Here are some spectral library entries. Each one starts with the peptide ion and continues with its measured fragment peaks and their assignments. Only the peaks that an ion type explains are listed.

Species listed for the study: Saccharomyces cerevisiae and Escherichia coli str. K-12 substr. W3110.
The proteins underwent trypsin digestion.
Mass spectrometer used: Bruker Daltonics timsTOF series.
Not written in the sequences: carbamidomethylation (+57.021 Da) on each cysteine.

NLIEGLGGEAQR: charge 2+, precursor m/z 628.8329
228.136 36 b2
300.152 87 y6-H2O++
309.157 40 y6++
324.192 40 b3-NH3
341.215 185 b3
503.264 51 y4
527.283 48 b5
560.272 90 y5
600.269 45 y6-NH3
617.303 638 y6
620.310 156 parent-NH3++
730.387 230 y7
787.403 999 y8
898.441 283 y9-H2O
916.446 901 y9
1011.511 38 y10-H2O
1029.532 746 y10
Probability: 99%

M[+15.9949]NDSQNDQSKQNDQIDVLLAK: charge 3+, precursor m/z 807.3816
331.233 15 y3
444.319 15 y4
446.130 15 b4-H2O
543.389 23 y5
592.193 49 b5
658.409 27 y6
761.290 15 b13++
801.375 54 parent-H2O+++
825.313 14 b14++
899.557 41 y8
949.347 19 b8
1071.521 14 y19-NH3++
1128.617 38 y10
1471.817 23 y13
1599.857 54 y14
1714.891 34 y15
1828.932 125 y16
1956.987 123 y17
2044.025 92 y18
2159.052 138 y19
2420.126 999 parent
Probability: 99%

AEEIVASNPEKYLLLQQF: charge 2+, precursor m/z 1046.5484
276.132 398 y2-H2O
294.142 191 y2
330.129 178 b3
355.234 126 internal-LLQ
370.206 184 internal-LQQ
405.180 465 y3-NH3
415.218 155 a4
422.202 695 y3
443.217 358 b4
483.288 142 internal-LLQQ
518.263 273 y4-NH3
535.284 295 y4
542.277 203 b5
613.329 366 b6
648.373 391 y5
700.349 182 b7
796.371 291 b8-H2O
964.007 339 b17++
1168.586 143 b11
1278.698 140 y10
1444.723 999 b13
1539.789 172 b14-H2O
1557.813 837 b14
1670.915 139 b15
1798.941 480 b16
Probability: 99%